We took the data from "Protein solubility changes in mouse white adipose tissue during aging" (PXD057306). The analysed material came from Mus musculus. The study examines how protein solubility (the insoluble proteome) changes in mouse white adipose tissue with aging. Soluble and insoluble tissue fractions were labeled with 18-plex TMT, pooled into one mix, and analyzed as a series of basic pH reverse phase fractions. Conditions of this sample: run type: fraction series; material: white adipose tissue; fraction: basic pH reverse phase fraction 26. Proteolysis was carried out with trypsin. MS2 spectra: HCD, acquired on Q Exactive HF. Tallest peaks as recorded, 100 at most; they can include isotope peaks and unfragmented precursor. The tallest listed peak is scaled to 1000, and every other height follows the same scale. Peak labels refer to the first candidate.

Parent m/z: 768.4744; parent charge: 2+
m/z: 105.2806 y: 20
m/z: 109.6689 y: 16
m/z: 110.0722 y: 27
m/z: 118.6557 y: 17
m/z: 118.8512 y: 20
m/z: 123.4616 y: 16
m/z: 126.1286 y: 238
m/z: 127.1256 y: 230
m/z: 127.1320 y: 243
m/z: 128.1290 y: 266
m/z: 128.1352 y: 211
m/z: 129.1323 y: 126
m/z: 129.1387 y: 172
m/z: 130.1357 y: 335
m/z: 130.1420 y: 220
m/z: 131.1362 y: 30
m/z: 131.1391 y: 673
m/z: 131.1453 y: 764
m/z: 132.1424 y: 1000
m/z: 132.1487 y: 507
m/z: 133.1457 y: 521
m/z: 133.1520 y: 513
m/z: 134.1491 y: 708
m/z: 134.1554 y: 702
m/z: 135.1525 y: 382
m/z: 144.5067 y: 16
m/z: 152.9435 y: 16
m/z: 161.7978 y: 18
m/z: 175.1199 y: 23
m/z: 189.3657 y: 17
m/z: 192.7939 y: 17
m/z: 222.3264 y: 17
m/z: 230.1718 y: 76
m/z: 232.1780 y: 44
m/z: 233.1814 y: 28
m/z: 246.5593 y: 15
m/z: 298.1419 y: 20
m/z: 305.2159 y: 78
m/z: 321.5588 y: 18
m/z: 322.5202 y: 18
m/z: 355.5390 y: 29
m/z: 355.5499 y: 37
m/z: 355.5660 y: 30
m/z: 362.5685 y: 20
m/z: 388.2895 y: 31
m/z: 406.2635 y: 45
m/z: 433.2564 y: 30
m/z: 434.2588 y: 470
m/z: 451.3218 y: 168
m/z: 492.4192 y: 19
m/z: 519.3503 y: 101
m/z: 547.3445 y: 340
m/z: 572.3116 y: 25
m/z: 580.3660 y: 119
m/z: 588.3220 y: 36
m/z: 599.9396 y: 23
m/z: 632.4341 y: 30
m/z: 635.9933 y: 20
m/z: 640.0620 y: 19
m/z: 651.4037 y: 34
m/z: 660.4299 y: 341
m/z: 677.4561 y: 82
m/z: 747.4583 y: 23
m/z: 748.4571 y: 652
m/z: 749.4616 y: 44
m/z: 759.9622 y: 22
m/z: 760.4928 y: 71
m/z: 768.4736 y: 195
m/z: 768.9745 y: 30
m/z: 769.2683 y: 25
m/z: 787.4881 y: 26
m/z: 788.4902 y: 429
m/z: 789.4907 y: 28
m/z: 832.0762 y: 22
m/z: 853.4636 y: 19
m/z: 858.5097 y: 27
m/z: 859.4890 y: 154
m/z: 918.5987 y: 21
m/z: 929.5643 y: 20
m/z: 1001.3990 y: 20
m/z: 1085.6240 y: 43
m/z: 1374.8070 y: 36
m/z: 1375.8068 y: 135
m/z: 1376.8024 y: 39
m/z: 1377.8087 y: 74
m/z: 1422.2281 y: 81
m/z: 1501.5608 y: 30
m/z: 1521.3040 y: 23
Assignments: 132.1424 tag reporter | 131.1453 tag reporter | 134.1491 tag reporter | 134.1554 tag reporter | 131.1391 tag reporter | 748.4571 y4 | 133.1457 tag reporter | 133.1520 tag reporter | 132.1487 tag reporter | 434.2588 b1 | 788.4902 b4 | 135.1525 tag reporter | 660.4299 b3 | 547.3445 b2 | 130.1357 tag reporter | 128.1290 tag reporter | 127.1320 tag reporter | 126.1286 tag reporter | 127.1256 tag reporter | 130.1420 tag reporter | 128.1352 tag reporter | 768.4736 precursor 2+ | 129.1387 tag reporter | 451.3218 y1 | 859.4890 y5-NH3 | 129.1323 tag reporter | 580.3660 y2 | 519.3503 a2 | 305.2159 tag ion | 760.4928 a4 | 406.2635 a1 | 749.4616 y4 isotope | 1085.6240 b7 | 651.4037 y3 | 768.9745 precursor 2+ isotope | 131.1362 tag reporter | 632.4341 a3 | 789.4907 b4 isotope | 858.5097 y5-H2O | 759.9622 precursor-NH3 2+ | 298.1419 PAE internal
Peptide call: (tmtpro)-EIIQPAEK(tmtpro)
Probability correct: 0.99
Runners-up: n/a
Modifications: a TMTpro tag on the N-terminus and a TMTpro tag on K8; Molecular formula: C57[13C]14H120N12[15N]4O20; Bond coverage: 7 of 7; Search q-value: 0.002; Protein's organism: Mus musculus; Measured neutral mass: 1534.934 Da